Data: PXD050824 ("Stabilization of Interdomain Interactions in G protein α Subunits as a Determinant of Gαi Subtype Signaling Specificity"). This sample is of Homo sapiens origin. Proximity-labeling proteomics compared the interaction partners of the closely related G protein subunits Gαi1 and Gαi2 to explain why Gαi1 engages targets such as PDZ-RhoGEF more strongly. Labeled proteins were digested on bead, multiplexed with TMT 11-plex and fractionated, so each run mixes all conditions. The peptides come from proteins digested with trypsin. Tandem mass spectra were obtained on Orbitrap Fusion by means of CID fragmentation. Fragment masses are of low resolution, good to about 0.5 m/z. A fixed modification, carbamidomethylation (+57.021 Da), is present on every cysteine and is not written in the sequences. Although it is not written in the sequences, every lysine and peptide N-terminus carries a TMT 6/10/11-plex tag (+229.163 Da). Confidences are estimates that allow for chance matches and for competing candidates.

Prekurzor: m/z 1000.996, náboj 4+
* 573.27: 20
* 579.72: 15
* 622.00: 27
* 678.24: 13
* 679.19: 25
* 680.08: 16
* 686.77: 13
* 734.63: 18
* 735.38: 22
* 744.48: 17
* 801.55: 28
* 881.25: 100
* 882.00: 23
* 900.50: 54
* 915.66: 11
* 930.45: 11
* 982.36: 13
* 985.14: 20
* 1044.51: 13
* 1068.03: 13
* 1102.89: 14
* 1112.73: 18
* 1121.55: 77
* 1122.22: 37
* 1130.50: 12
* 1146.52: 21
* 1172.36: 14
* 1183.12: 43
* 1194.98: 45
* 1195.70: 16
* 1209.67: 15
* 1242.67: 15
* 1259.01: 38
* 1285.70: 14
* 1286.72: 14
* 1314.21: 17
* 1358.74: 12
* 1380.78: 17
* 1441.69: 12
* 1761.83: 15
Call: EVDPSTGELQSLQM[+15.9949]PESEGPSSLDPSQEGPTGLK - probable
Modifications: oxidation on M14 | Calculated mass: 3999.9512 Da | Bonds covered: 12 of 33 | Protein: Sequestosome-1 (SQSTM1, Q13501) | Precursor neutral mass: 3999.955 Da | Residues the ladder does not order: E1-D3, P4-G7, L9-Q10, S11-L12, P15-G19, P20-D24, P25-Q27, P30-K34
Peak annotations:
* 573.27: 20 [b3]
* 579.72: 15 [n/a]
* 622.00: 27 [y10²⁺]
* 678.24: 13 [n/a]
* 679.19: 25 [n/a]
* 680.08: 16 [n/a]
* 686.77: 13 [n/a]
* 734.63: 18 [n/a]
* 735.38: 22 [n/a]
* 744.48: 17 [y5]
* 801.55: 28 [y6]
* 881.25: 100 [b14²⁺]
* 882.00: 23 [n/a]
* 900.50: 54 [n/a]
* 915.66: 11 [b7]
* 930.45: 11 [y7]
* 982.36: 13 [n/a]
* 985.14: 20 [n/a]
* 1044.51: 13 [b8]
* 1068.03: 13 [n/a]
* 1102.89: 14 [n/a]
* 1112.73: 18 [n/a]
* 1121.55: 77 [y20²⁺ or b19-H2O²⁺]
* 1122.22: 37 [n/a]
* 1130.50: 12 [b19²⁺]
* 1146.52: 21 [n/a]
* 1172.36: 14 [n/a]
* 1183.12: 43 [n/a]
* 1194.98: 45 [y21²⁺]
* 1195.70: 16 [n/a]
* 1209.67: 15 [n/a]
* 1242.67: 15 [y10]
* 1259.01: 38 [y22²⁺]
* 1285.70: 14 [b10]
* 1286.72: 14 [b10 13C]
* 1314.21: 17 [n/a]
* 1358.74: 12 [y24²⁺]
* 1380.78: 17 [n/a]
* 1441.69: 12 [n/a]
* 1761.83: 15 [n/a]